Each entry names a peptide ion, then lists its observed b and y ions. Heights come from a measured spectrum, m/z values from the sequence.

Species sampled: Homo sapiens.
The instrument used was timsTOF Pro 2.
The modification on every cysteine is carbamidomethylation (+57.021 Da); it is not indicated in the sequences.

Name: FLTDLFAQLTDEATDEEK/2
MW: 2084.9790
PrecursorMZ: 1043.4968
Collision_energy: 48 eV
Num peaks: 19
261.160 86 b2
276.155 62 y2
477.234 84 b4
520.225 56 y4
590.318 52 b5
621.273 100 y5
692.310 59 y6
737.387 38 b6
808.424 62 b7
821.352 32 y7
936.379 39 y8
936.483 35 b8
1037.427 49 y9
1049.567 55 b9
1150.511 47 y10
1150.614 40 b10
1278.570 56 y11
1349.607 28 y12
1496.675 70 y13

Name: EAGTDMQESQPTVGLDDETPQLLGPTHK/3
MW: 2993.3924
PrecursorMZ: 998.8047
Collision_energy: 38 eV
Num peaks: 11
495.790 75 y9 2+
539.294 15 y5
605.224 58 b6
733.282 73 b7
810.915 79 y15 2+
959.499 100 y18 2+
990.573 29 y9
1023.529 73 y19 2+
1077.415 50 b10
1131.566 34 y21 2+
1195.595 43 y22 2+

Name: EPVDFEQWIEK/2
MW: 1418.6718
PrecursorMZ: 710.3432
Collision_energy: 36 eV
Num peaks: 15
276.155 60 y2
389.239 53 y3
441.198 15 b4
575.319 35 y4
588.266 19 b5
703.377 44 y5
717.309 16 b6
832.420 100 y6
845.368 13 b7
979.488 59 y7
1031.447 17 b8
1094.515 96 y8
1144.531 3 b9
1193.584 21 y9
1290.636 11 y10

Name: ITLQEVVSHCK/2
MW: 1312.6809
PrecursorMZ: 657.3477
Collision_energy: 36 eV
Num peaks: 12
215.139 57 b2
307.143 36 y2
444.202 56 y3
456.282 44 b4
531.234 61 y4
585.324 28 b5
630.303 23 y5
729.371 100 y6
858.414 79 y7
986.472 28 y8
1099.556 5 y9
1200.604 45 y10

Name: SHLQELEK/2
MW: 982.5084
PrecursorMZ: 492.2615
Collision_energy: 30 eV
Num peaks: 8
225.098 56 b2
338.182 85 b3
466.241 28 b4
518.282 40 y4
595.283 32 b5
646.341 100 y5
708.367 43 b6
759.425 72 y6

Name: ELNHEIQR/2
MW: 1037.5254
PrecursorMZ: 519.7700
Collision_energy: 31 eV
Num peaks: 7
303.178 83 y2
416.262 59 y3
494.236 60 b4
545.304 56 y4
623.278 46 b5
682.363 100 y5
796.406 70 y6

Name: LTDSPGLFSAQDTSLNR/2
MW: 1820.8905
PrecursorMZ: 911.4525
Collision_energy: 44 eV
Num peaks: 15
417.198 100 b4
489.278 41 y4
514.251 78 b5
590.326 31 y5
684.356 39 b7
705.353 46 y6
831.425 16 b8
833.411 52 y7
904.448 79 y8
991.480 30 y9
1117.552 48 b11
1138.549 34 y10
1232.579 21 b12
1308.654 54 y12
1405.707 25 y13